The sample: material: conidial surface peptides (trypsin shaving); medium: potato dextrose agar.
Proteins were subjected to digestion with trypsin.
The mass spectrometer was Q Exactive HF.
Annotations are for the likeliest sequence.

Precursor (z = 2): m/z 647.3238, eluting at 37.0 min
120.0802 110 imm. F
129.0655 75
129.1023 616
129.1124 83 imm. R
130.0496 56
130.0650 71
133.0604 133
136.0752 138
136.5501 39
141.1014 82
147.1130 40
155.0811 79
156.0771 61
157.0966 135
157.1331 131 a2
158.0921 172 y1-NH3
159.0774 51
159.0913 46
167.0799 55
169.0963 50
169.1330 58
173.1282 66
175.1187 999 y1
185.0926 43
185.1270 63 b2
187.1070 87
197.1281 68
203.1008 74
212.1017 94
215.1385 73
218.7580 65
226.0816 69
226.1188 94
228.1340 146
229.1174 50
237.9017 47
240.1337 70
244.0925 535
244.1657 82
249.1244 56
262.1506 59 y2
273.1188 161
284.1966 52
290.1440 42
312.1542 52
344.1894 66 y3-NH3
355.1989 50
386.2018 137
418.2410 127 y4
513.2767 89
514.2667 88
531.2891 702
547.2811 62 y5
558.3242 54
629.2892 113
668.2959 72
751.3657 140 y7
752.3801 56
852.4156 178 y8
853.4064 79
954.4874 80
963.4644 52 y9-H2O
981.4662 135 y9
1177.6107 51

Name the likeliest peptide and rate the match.
1. LAQETGFEGVSR (confidence 99%)

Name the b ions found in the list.
b2.